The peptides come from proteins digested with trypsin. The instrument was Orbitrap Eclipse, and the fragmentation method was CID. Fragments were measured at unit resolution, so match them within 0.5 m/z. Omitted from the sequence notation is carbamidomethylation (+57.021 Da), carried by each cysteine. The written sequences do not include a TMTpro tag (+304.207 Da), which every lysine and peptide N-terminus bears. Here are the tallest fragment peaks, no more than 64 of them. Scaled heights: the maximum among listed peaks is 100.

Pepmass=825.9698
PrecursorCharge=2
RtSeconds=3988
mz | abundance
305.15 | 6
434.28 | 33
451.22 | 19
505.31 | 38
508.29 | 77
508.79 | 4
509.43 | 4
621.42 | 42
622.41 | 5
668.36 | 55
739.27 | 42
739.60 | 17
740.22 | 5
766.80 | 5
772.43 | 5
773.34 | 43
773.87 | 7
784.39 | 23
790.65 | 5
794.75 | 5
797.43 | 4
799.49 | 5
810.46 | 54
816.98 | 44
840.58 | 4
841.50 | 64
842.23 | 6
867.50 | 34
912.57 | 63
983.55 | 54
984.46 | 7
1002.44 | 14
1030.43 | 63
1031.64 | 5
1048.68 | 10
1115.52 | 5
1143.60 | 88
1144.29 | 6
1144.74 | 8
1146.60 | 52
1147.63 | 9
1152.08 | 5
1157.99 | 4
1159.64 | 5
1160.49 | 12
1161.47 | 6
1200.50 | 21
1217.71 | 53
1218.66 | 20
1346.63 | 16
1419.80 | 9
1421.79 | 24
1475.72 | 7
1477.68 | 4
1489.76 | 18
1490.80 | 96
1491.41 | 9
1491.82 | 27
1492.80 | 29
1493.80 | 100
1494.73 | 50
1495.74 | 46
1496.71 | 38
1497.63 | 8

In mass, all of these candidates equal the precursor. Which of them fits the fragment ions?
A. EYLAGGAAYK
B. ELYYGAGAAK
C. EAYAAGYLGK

Answer: C, EAYAAGYLGK. Compare the matched b and y ions: 4 for A, 4 for B and 18 for C.

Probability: 99%
Annotated peaks: 434.28: b_1 | 451.22: y_1 | 505.31: b_2 | 508.29: y_2 | 621.42: y_3 | 622.41: y_3 iso1 | 668.36: b_3 | 739.27: b_4 | 784.39: y_4 | 810.46: b_5 | 816.98: precursor-H2O 2+ | 841.50: y_5 | 867.50: b_6 | 912.57: y_6 | 983.55: y_7 | 984.46: y_7 iso1 | 1002.44: a_7 | 1030.43: b_7 | 1115.52: a_8 | 1143.60: b_8 | 1146.60: y_8 | 1147.63: y_8 iso1 | 1200.50: b_9 | 1217.71: y_9 | 1218.66: y_9 iso1